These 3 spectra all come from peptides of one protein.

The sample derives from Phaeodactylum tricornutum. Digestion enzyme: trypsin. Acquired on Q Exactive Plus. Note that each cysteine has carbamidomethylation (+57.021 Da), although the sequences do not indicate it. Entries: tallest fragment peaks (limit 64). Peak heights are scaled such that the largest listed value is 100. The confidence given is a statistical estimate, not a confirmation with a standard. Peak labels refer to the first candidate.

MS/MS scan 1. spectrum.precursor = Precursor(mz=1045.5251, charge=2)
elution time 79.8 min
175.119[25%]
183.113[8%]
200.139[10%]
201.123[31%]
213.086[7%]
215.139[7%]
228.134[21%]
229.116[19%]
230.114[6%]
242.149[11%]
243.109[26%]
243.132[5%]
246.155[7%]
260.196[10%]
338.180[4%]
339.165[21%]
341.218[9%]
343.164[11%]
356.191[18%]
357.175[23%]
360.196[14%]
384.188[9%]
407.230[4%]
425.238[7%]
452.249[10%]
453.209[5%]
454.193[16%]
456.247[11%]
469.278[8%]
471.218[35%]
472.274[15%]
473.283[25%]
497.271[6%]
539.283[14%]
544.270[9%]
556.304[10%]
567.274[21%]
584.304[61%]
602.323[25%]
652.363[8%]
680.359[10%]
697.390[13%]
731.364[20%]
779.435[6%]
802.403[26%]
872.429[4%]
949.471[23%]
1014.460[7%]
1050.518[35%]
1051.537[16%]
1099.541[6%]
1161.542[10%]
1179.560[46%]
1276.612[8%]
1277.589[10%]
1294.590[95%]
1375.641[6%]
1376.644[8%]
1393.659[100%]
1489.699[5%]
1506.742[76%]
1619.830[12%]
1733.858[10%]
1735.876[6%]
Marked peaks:
| m/z | ion |
|---|---|
| 175.119 | y1 +R |
| 246.155 | y2 +A |
| 360.196 | y3 +N |
| 473.283 | y4 +I |
| 602.323 | y5 +E |
| 731.364 | y6 +E |
| 802.403 | y7 +A |
| 949.471 | y8 +F |
| 1050.518 | y9 +T |
| 1179.560 | y10 +E |
| 1294.590 | y11 +D |
| 1393.659 | y12 +V |
| 1506.742 | y13 +L |
| 1619.830 | y14 +L |
| 1733.858 | y15 +N |
| 229.116 | b2 +DL |
| 357.175 | b3 +Q |
| 471.218 | b4 +N |
| 584.304 | b5 +L |
| 697.390 | b6 +L |
| 1161.542 | y10-18 |
| 1375.641 | y12-18 |
| 1376.644 | y12-17 |
| 1489.699 | y13-17 |
| 339.165 | b3-18 |
| 453.209 | b4-18 |
| 454.193 | b4-17 |
| 567.274 | b5-17 |
| 680.359 | b6-17 |
| 779.435 | b7-17 |
| 201.123 | a2 |
| 556.304 | a5 |
| 200.139 | int(NL-28) |
| 215.139 | int(EI-28) |
| 228.134 | int(NL) |
| 242.149 | int(LQ) |
| 243.109 | int(QN) |
| 243.132 | int(EI) |
| 341.218 | int(NLL) |
| 356.191 | int(LQN) |
| 469.278 | int(LQNL) |
Top hit: DLQNLLVDETFAEEINAR [99%]

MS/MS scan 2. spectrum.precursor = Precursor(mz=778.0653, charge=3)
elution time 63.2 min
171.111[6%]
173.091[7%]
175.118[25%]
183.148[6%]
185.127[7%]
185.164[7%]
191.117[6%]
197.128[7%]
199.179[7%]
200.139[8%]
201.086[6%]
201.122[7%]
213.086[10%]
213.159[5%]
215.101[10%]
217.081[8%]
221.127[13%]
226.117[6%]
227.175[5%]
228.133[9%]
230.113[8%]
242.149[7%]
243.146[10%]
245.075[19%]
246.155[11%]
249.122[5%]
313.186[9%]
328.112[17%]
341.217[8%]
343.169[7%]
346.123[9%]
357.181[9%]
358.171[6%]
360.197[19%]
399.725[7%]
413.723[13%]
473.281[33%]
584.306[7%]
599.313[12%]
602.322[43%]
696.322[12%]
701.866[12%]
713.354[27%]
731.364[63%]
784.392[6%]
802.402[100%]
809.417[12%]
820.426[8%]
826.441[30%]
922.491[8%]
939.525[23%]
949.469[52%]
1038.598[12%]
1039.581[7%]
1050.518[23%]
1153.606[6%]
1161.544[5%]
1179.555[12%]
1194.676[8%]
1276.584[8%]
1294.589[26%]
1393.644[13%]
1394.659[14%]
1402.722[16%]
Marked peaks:
| m/z | ion |
|---|---|
| 175.118 | y1 +R |
| 246.155 | y2 +A |
| 360.197 | y3 +N |
| 473.281 | y4 +I |
| 602.322 | y5 +E |
| 731.364 | y6 +E |
| 802.402 | y7 +A |
| 949.469 | y8 +F |
| 1050.518 | y9 +T |
| 1179.555 | y10 +E |
| 1294.589 | y11 +D |
| 1393.644 | y12 +V |
| 243.146 | b2 +NK |
| 358.171 | b3 +D |
| 599.313 | b5 +LQ |
| 713.354 | b6 +N |
| 357.181 | b6^2 |
| 826.441 | b7 +L |
| 413.723 | b7^2 |
| 939.525 | b8 +L |
| 1038.598 | b9 +V |
| 1153.606 | b10 +D |
| 343.169 | y3-17 |
| 584.306 | y5-18 |
| 784.392 | y7-18 |
| 1161.544 | y10-18 |
| 1276.584 | y11-18 |
| 226.117 | b2-17 |
| 696.322 | b6-17 |
| 809.417 | b7-17 |
| 922.491 | b8-17 |
| 173.091 | int(AE-28) |
| 185.164 | int(LV-28) |
| 199.179 | int(LL-28) |
| 200.139 | int(NL-28) |
| 201.086 | int(AE) |
| 213.159 | int(LV) |
| 215.101 | int(VD) |
| 217.081 | int(DE-28) |
| 221.127 | int(TF-28) |
| 227.175 | int(LL) |
| 228.133 | int(NL) |
| 242.149 | int(LQ) |
| 245.075 | int(DE) |
| 249.122 | int(TF) |
| 328.112 | int(DET-18) |
| 341.217 | int(NLL) |
| 346.123 | int(DET) |
| 1394.659 | y12 13C |
Top hit: NKDLQNLLVDETFAEEINAR [99%]

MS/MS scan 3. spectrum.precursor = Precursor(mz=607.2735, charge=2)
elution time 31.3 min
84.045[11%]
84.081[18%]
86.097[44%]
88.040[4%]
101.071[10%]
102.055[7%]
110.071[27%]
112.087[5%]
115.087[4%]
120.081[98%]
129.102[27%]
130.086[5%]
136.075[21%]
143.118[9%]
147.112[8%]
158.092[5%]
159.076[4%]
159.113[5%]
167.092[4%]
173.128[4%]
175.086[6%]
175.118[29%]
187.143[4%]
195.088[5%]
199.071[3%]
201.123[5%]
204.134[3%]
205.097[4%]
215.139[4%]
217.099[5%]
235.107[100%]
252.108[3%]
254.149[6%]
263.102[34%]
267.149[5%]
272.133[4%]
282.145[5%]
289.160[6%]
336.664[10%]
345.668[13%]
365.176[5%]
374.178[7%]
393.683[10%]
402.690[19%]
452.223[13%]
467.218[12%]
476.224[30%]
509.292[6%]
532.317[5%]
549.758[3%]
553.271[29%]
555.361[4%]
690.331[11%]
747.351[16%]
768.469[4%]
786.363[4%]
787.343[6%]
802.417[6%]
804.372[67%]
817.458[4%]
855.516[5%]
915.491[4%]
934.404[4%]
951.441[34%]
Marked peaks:
| m/z | ion |
|---|---|
| 175.118 | y1 +R |
| 289.160 | y2 +N |
| 452.223 | y3 +Y |
| 553.271 | y4 +T |
| 690.331 | y5 +H |
| 345.668 | y5^2 |
| 747.351 | y6 +G |
| 374.178 | y6^2 |
| 804.372 | y7 +G |
| 402.690 | y7^2 |
| 951.441 | y8 +F |
| 476.224 | y8^2 |
| 549.758 | y9^2 +F |
| 263.102 | b2 +DF |
| 158.092 | y1-17 |
| 272.133 | y2-17 |
| 336.664 | y5-18^2 |
| 365.176 | y6-18^2 |
| 786.363 | y7-18 |
| 787.343 | y7-17 |
| 393.683 | y7-18^2 |
| 467.218 | y8-18^2 |
| 88.040 | a1 |
| 235.107 | a2 |
| 167.092 | int(GH-28) |
| 195.088 | int(GH) |
| 205.097 | int(FG) |
| 252.108 | int(GGH) |
| 110.071 | imm. H |
| 112.087 | imm. R-17 |
| 120.081 | imm. F |
| 136.075 | imm. Y |
Top hit: DFFGGHTYNR [99%]

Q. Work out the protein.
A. 6-phosphogluconate dehydrogenase, decarboxylating (PTTT1_LOCUS53781, A0A8J9TGI3).

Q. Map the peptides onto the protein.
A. NKDLQNLLVDETFAEEINAR (179-198), DLQNLLVDETFAEEINAR (181-198), DFFGGHTYNR (244-253).

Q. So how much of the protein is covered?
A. That is 30 of 282 residues, so 11%.